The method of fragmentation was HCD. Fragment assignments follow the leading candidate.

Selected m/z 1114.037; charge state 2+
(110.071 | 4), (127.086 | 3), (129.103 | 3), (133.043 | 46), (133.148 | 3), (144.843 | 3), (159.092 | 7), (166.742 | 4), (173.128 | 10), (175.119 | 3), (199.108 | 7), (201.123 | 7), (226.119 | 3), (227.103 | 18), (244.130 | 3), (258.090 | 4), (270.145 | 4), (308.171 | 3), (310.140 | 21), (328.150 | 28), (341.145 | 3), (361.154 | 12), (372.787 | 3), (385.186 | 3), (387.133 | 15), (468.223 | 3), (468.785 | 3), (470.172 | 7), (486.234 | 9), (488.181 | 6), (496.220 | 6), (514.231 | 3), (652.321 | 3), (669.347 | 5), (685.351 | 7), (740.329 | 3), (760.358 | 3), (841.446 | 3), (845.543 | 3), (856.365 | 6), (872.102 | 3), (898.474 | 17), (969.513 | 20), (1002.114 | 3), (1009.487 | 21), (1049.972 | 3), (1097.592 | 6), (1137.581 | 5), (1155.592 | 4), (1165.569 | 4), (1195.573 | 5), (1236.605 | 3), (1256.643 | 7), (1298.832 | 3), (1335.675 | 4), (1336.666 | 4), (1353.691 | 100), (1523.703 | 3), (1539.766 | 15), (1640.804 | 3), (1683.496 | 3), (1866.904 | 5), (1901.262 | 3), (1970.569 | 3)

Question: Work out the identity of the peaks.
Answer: 685.35 = y7; 841.45 = y8 +R; 898.47 = y9 +G; 969.51 = y10 +A; 1155.59 = y11 +W; 1256.64 = y12 +T; 1353.69 = y13 +P; 1539.77 = y14 +W; 1640.80 = y15 +T; 1866.90 = y17 +PE; 201.12 = b2 +SL; 361.15 = b3 +C(+57.02); 1137.58 = y11-H2O; 1335.68 = y13-H2O; 1336.67 = y13-NH3; 856.37 = b7-H2O; 173.13 = a2; 199.11 = internal-PT; 226.12 = internal-PQ; 227.10 = internal-PE; 258.09 = internal-C(+57.02)P; 310.14 = internal-PET-H2O; 328.15 = internal-PET; 341.15 = internal-PQD; 385.19 = internal-TWP; 387.13 = internal-C(+57.02)PE; 486.23 = internal-TWPT; 488.18 = internal-C(+57.02)PET; 514.23 = internal-PETW; 669.35 = internal-PTWAGR; 133.04 = imm C(cam); 159.09 = imm W

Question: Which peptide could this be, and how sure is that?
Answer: SLC(+57.02)PETWPTWAGRPQDGVAV
Est. probability: 99%
Other contenders: none in contention